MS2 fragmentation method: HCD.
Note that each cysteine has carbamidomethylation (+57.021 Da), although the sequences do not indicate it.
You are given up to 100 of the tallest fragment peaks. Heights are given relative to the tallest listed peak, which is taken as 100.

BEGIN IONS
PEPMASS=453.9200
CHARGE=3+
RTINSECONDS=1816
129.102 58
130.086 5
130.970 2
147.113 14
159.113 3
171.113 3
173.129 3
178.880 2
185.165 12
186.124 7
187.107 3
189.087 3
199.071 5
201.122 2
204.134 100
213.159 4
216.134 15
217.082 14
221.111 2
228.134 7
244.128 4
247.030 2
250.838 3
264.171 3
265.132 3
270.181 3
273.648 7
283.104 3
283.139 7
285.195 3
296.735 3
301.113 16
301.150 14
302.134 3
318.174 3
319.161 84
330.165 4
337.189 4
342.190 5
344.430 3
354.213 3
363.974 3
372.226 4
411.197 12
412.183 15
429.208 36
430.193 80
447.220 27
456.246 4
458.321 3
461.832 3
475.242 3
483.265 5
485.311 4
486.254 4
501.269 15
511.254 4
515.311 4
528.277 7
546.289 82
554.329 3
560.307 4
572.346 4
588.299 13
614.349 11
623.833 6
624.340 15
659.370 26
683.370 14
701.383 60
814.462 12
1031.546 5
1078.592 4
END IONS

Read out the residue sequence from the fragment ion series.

Converting the precursor at m/z 453.9200 (3+) to neutral mass gives 1358.738 Da.

y ladder from the C-terminus, baseline water + proton = 19.018:
y1 147.113: +128.095 = K
y2 204.134: +57.021 = G
y3 318.174: +114.040 = N
y4 447.220: +129.046 = E
y5 546.289: +99.069 = V
y6 659.370: +113.081 = L/I
y? 1031.546: +372.176 = maybe W + W
The gap from the last y ion to the whole peptide (MH+) is 328.20, which corresponds to residues not identified by this step

b series read N-terminus first; origin at a proton (1.007):
b2 201.122: +200.115 = perhaps L/I + S, or T + V (order unknown)
b? 501.269: +300.147 = residues not identified by this step
b? 614.349: +113.080 = L/I
b? 701.383: +87.034 = S
b? 814.462: +113.079 = L/I

Between the cleavages of b 201.122 and y 1031.546, by the precursor mass: 128.08 = K
Between the cleavages of b 501.269 and y 1031.546, by the precursor mass: 172.06 = perhaps D + G (order unknown)

The steps fix [200.115 Da]K[172.06 Da]LSLVENGK, where a mass stands for residues that they leave open. Any L could be I.

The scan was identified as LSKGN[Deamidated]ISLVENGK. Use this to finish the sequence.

LS weighs 200.116, for the gap of 200.115.
GN[Deamidated] weighs 172.048, for the gap of 172.06.
Peptide mass: 1358.741 Da (calculated).

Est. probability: 0.99
Marked peaks: [(129.102, "y1-H2O"), (130.086, "y1-NH3"), (147.113, "y1"), (173.129, "a2"), (185.165, "LV-CO internal"), (186.124, "y2-H2O"), (187.107, "y2-NH3"), (201.122, "b2"), (204.134, "y2"), (213.159, "LV internal"), (216.134, "SK internal"), (265.132, "y5-NH3(2+)"), (273.648, "y5(2+)"), (283.104, "ENG-H2O internal"), (301.113, "ENG internal"), (301.150, "y3-NH3"), (318.174, "y3"), (342.190, "b7-H2O(2+)"), (429.208, "y4-H2O"), (430.193, "y4-NH3"), (447.220, "y4"), (456.246, "LVEN internal"), (483.265, "b5-H2O"), (501.269, "b5"), (528.277, "y5-H2O"), (546.289, "y5"), (614.349, "b6"), (623.833, "y12(2+)"), (659.370, "y6"), (683.370, "b7-H2O"), (701.383, "b7"), (814.462, "b8"), (1031.546, "y10")]